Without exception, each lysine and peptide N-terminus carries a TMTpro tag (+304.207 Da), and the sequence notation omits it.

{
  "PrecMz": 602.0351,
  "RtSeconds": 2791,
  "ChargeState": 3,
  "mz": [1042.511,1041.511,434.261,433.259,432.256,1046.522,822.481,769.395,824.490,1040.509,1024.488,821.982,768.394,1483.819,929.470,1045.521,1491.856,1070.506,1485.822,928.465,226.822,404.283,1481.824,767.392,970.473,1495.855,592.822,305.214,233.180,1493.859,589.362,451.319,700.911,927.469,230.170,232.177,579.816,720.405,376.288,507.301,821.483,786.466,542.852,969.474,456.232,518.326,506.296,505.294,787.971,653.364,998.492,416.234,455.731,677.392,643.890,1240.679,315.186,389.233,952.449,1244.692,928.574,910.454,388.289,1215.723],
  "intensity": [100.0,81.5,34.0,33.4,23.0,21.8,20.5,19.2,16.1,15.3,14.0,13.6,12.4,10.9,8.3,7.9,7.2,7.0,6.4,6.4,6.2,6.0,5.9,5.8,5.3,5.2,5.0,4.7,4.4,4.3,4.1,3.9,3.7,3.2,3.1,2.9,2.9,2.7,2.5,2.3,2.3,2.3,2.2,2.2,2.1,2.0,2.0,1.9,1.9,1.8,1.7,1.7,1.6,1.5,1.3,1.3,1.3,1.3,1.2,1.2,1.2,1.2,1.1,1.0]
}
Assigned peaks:
tag ion: 305.21
a1+: 376.29
b1+: 404.28
y1+: 451.32
b2+: 518.33
y5++: 542.85
b3+: 589.36
y7++: 643.89
b8++: 677.39
y8++: 700.91
b4+: 720.41
Assignment: VNAMSGGKK - 90%
Modified residues: only the fixed ones; Monoisotopic mass: 1803.0858 Da; Error: -1.3 ppm; Bonds covered: 5 of 8; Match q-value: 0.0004; Source protein: ATP-dependent Clp protease ATP-binding subunit ClpX (clpX, Q6MH12); Residues whose order the peaks leave open: S5-K8

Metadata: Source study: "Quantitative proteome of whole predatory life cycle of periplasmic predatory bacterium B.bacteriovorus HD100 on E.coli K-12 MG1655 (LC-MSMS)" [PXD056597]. Origin (species): Bdellovibrio bacteriovorus HD100. The protein sample was treated with trypsin for digestion. Tandem mass spectra were obtained on Orbitrap Fusion Lumos.